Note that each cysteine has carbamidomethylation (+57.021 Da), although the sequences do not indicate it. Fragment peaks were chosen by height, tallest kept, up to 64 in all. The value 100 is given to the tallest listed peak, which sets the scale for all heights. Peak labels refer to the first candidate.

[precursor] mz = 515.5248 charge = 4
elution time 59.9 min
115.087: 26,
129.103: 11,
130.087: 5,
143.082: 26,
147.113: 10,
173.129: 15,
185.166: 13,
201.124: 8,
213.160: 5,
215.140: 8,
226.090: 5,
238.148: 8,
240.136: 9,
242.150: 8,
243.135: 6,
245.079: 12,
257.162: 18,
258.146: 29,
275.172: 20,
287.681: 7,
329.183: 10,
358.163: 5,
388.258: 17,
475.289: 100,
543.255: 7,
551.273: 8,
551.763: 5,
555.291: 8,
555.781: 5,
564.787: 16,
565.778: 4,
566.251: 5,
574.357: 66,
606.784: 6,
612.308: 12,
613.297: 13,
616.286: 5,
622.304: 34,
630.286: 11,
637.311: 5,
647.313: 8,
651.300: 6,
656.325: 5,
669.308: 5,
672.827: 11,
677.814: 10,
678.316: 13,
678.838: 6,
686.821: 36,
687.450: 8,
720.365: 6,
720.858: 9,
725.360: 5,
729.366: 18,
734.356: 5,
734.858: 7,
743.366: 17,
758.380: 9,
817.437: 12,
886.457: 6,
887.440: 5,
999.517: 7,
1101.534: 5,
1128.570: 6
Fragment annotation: 147.113 [y1], 275.172 [y2], 388.258 [y3], 475.289 [y4], 238.148 [y4 2+], 574.357 [y5], 287.681 [y5 2+], 687.450 [y6], 143.082 [b2], 543.255 [b5], 630.286 [b6], 758.380 [b7], 999.517 [b9], 1128.570 [b10], 564.787 [b10 2+], 622.304 [b11 2+], 686.821 [b12 2+], 743.366 [b13 2+], 129.103 [y1-H2O], 130.087 [y1-NH3], 257.162 [y2-H2O], 258.146 [y2-NH3], 555.781 [b10-H2O 2+], 613.297 [b11-H2O 2+], 677.814 [b12-H2O 2+], 678.316 [b12-NH3 2+], 734.356 [b13-H2O 2+], 734.858 [b13-NH3 2+], 115.087 [a2], 173.129 [int SL-CO], 185.166 [int LV-CO], 201.124 [int SL], 213.160 [int LV], 215.140 [int LE-CO], 242.150 [int QL], 243.135 [int LE], 245.079 [int ED], 329.183 [int SLQ], 358.163 [int LED]
What it could be:
- AAEDRSKQLEDELVSLQK | near certain, 99%
Modified residues: none
Calculated mass: 2058.0593 Da
Error: +5.2 ppm
Bonds covered: 13 of 17
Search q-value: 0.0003
Protein: Tropomyosin alpha-1 chain isoform X1 (TPM1, A0A6J0SVJ1)
Organism: Pogona vitticeps
Precursor neutral mass: 2058.070 Da

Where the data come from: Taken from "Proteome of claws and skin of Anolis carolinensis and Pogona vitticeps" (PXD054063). Organisms in this study: Anolis carolinensis and Pogona vitticeps. Experimental condition: material: back skin. Peptides were generated by digestion with trypsin. The instrument in this experiment was Orbitrap Exploris 480; ions were fragmented by HCD.